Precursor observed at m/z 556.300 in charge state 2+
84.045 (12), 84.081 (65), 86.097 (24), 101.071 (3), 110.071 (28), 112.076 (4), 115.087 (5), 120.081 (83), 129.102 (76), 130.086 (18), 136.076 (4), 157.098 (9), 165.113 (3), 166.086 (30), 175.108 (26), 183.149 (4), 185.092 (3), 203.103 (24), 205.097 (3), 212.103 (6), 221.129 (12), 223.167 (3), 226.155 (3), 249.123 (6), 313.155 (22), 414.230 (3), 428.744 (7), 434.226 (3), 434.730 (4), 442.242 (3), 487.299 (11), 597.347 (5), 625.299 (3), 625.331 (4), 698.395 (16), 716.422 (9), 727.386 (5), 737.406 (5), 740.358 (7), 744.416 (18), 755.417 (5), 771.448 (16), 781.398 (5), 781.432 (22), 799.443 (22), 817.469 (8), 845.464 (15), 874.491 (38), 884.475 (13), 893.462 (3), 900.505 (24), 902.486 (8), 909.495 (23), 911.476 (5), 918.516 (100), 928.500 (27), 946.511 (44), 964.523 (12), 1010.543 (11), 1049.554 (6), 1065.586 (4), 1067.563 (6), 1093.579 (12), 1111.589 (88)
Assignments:
y1 +F 166.09
y2 +F 313.16
y5 +PNT 625.30
y6 +R 781.40
y7 +K 909.50
y8 +T 1010.54
b2 +TT 203.10
b4 +KR 487.30
b6 +PN 698.40
b7 +T 799.44
b8 +F 946.51
b2-18 185.09
b7-18 781.43
b8-18 928.50
a2 175.11
a7 771.45
a8 918.52
prec 1111.59
immonium K-17 84.08
immonium F 120.08
Proposed peptides:
#1 TTKRPNTFF: 99%
Matched intensity: 59%
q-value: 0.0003
Protein's organism: Homo sapiens
Observed mass: 1110.585 Da
Order taken from the database: P5-N6

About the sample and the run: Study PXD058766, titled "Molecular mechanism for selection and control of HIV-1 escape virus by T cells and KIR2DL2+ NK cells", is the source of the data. Organisms in this study: Homo sapiens and Human immunodeficiency virus 1. The sample: strain: CD4.221-C*12:02; material: B lymphoblastoid cells; treatment: HIV-1 NL4-3 PolV472A infection; genotype: virus Pol V472A mutant; time: 3 days post infection; extract: HLA class I peptides (W6/32 immunoprecipitation); fraction: even fraction pool. Protease digestion: not performed. The instrument used was Q Exactive HF.